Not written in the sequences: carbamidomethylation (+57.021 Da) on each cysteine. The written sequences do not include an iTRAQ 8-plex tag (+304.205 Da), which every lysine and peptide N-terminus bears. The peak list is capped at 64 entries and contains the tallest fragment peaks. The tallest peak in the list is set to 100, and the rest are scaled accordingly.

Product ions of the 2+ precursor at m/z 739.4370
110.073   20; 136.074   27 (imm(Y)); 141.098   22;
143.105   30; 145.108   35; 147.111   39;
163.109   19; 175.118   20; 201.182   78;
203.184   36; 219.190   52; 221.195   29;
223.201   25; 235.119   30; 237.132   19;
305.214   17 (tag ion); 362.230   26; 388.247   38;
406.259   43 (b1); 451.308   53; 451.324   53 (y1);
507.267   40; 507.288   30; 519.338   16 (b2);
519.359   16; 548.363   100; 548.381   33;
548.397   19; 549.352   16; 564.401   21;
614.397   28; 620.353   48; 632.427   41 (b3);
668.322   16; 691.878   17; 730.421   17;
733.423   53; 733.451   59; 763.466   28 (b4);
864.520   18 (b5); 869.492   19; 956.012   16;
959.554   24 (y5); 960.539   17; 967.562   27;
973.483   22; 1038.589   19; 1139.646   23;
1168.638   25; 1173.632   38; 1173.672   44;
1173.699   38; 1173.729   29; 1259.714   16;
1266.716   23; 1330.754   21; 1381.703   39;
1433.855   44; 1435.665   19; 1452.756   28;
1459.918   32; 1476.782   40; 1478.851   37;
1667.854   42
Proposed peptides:
- TILMTYK (prob. 90%)
Mass error: -16.3 ppm | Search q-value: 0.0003

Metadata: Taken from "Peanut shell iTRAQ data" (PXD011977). organism=Arachis hypogaea. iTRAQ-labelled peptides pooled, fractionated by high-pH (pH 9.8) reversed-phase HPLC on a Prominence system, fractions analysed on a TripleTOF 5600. Experimental condition: run type: fraction series; material: shell; extract: high-pH reversed-phase peptide fraction; itraq channels: mixed treatment conditions. Proteolytic enzyme: trypsin. The mass spectrometer was TripleTOF 5600.